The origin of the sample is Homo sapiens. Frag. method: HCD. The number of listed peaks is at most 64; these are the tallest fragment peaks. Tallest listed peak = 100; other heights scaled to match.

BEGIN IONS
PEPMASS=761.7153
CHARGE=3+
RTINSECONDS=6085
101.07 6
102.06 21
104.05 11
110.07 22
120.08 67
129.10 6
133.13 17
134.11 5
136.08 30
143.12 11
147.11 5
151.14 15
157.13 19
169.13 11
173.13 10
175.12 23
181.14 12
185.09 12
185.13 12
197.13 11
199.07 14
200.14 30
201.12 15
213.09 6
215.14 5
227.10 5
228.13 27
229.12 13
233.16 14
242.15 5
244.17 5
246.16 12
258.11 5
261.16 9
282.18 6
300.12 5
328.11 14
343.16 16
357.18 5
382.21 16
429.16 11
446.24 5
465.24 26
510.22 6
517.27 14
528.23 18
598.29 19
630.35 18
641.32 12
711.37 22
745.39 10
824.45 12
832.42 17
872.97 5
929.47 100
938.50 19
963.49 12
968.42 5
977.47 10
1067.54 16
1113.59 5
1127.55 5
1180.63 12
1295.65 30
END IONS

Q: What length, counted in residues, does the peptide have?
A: It contains 22 residues.

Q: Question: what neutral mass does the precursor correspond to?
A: 2282.124 Da, i.e. (m/z − 1.00728) × 3.

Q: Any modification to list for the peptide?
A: None to report.

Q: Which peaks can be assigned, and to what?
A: 102.06: immonium E, 157.13: a2+, 175.12: y1+, 185.13: b2+, 246.16: y2+, 282.18: b3+, 300.12: internal-PSD, 328.11: internal-PDD, 343.16: internal-AAEA, 429.16: internal-PDDT, 446.24: y4+, 465.24: y9++, 517.27: y5+, 528.23: internal-PDDTV, 630.35: y6+, 641.32: internal-PDDTVI, 745.39: y7+, 832.42: y8+, 929.47: y9+, 1113.59: y11+

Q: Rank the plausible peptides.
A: ALPDDTVIESEALPSDIAAEAR (0.99)

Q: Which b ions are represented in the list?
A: b2 and b3.

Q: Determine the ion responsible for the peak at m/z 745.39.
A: Identity of m/z 745.39: y7+ - the last 7 residues (DIAAEAR), charge 1+.